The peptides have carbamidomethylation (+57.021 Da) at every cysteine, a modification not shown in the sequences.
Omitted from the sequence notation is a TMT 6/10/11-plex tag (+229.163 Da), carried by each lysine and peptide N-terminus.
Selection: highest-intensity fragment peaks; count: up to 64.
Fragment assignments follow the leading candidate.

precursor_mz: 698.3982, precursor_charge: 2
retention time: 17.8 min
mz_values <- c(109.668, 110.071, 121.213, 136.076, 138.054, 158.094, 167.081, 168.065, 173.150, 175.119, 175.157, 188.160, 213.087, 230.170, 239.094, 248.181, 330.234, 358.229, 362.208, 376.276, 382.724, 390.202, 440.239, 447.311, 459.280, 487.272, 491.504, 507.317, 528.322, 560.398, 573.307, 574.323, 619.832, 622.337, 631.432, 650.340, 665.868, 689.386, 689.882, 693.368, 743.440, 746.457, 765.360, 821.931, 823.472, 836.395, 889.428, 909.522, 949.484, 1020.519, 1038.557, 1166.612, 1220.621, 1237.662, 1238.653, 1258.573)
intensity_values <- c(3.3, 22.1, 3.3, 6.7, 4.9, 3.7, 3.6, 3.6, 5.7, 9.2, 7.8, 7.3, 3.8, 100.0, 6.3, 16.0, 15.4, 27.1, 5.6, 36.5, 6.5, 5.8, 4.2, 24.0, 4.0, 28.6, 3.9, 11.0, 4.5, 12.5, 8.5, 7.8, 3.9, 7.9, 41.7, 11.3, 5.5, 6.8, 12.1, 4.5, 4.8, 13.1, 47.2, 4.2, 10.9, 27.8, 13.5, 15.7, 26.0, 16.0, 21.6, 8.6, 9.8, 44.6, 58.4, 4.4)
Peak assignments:
mz,ion
136.076,immonium Y
230.170,whole tag
330.234,a1
358.229,b1
376.276,y1
447.311,y2
459.280,a2
487.272,b2
560.398,y3
622.337,a3
631.432,y4
650.340,b3
689.386,p-H2O^2+
689.882,p-NH3^2+
746.457,y5
765.360,b4
836.395,b5
909.522,y6
949.484,b6
1020.519,b7
1038.557,y7
Sequences that fit:
1. QEYDALAK (prob. 0.99)
Modified residues: only the fixed ones
Chemical formula: C57[13C]8H104N12[15N]2O19
Calculated monoisotopic mass: 1394.7811 Da
Precursor mass error: +0.5 ppm
Share of listed intensity explained: 60%
Taxon: Gallus gallus
Residues the ladder does not order: none

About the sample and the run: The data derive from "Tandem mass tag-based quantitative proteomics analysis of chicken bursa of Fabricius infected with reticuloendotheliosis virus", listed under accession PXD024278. In terms of species, the sample is from Gallus gallus. Sample conditions: strain: specific-pathogen-free chicken; material: bursa of Fabricius; fraction: 5. Cleavage enzyme: trypsin. Fragmentation: HCD; instrument: Q Exactive Plus.